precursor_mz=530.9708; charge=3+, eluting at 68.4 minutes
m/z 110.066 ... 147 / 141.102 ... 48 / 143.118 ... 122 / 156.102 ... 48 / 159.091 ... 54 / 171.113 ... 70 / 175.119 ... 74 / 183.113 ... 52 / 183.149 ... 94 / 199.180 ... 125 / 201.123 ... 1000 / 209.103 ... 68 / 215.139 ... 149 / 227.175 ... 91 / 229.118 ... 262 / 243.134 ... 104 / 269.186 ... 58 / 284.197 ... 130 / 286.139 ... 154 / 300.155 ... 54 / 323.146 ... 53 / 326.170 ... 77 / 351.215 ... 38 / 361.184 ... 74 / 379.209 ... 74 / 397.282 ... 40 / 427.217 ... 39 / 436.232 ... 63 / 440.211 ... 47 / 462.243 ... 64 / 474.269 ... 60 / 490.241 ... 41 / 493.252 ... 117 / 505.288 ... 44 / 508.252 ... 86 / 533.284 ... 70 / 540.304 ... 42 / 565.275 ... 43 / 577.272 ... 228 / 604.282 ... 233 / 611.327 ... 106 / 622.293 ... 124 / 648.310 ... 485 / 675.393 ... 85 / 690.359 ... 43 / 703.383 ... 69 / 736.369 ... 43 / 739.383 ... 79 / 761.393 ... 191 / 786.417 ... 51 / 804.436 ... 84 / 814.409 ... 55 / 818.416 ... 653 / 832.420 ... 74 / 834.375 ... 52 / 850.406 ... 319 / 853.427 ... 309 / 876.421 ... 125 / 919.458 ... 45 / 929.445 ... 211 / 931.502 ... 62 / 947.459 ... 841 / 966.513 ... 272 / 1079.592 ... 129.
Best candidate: DIGIILINQHIADR
Probability: 99%
PTMs: none
Chemical formula: C70H119N21O21
Calculated monoisotopic mass: 1589.8889 Da
Error: +1.0 ppm
Explained intensity: 34%
From protein: V-type proton ATPase subunit F (SMACR_01757, A0A8S9A406)
Precursor neutral mass: 1589.891 Da
Peaks accounted for:
201.12  a2
853.43  y7
966.51  y8
229.12  b2
286.14  b3
284.20  int IGI
1079.59  y9
493.25  int INQH
611.33  y5
739.38  y6
175.12  y1
361.18  y3
379.21  int QHI
474.27  y4
300.16  int IAD
540.30  y9^2
397.28  int IGII
427.22  y7^2

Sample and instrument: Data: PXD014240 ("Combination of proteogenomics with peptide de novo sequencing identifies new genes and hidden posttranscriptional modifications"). Sample origin: Sordaria macrospora. Recorded for this sample: strain: R19027 (wild type); genotype: wild type; genome: PRJNA391581; material: mycelium; time: 7 days; medium: BMM liquid medium; method: trypsin digestion, pH 8. Digested with trypsin.